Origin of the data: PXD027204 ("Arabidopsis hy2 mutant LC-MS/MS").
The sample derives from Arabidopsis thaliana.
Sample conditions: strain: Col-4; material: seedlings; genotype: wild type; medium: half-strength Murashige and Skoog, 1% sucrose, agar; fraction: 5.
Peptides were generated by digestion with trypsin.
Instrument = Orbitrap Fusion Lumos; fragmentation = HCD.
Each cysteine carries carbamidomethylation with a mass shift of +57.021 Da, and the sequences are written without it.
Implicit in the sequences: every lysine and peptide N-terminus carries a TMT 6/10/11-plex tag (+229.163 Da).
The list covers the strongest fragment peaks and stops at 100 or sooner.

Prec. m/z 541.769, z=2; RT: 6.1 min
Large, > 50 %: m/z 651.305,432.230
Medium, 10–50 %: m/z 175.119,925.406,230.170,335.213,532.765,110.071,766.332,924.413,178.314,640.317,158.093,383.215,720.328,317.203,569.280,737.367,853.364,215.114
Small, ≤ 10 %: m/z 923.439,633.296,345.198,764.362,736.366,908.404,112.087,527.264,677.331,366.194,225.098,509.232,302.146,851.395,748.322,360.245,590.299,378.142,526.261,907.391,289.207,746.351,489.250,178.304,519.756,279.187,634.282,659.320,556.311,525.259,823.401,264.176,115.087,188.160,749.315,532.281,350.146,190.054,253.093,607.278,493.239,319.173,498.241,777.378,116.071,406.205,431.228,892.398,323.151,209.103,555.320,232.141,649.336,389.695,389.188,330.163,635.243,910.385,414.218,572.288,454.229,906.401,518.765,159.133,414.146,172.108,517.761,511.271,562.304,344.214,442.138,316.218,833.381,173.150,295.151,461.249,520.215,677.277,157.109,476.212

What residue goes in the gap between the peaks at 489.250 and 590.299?
Gap: 101.049 | Match: threonine (T) | Residue mass: 101.048

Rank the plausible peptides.
SN(deam)GTSSSGR 99%

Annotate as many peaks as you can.
| m/z | ion |
|---|---|
| 112.09 | imm(R-NH3) |
| 157.11 | y(1)-H2O |
| 158.09 | y(1)-NH3 |
| 175.12 | y(1) |
| 215.11 | y(2)-NH3 |
| 230.17 | intact tag |
| 232.14 | y(2) |
| 289.21 | a(1) |
| 302.15 | y(3)-NH3 |
| 317.20 | b(1) |
| 319.17 | y(3) |
| 406.21 | y(4) |
| 414.22 | b(2)-H2O |
| 432.23 | b(2) |
| 476.21 | y(5)-NH3 |
| 489.25 | b(3) |
| 493.24 | y(5) |
| 532.77 | prec-H2O^2 |
| 562.30 | a(4) |
| 572.29 | b(4)-H2O |
| 590.30 | b(4) |
| 633.30 | y(7)-H2O |
| 634.28 | y(7)-NH3 |
| 649.34 | a(5) |
| 651.31 | y(7) |
| 659.32 | b(5)-H2O |
| 677.33 | b(5) |
| 736.37 | a(6) |
| 746.35 | b(6)-H2O |
| 748.32 | y(8)-H2O |
| 764.36 | b(6) |
| 766.33 | y(8) |
| 823.40 | a(7) |
| 833.38 | b(7)-H2O |
| 851.40 | b(7) |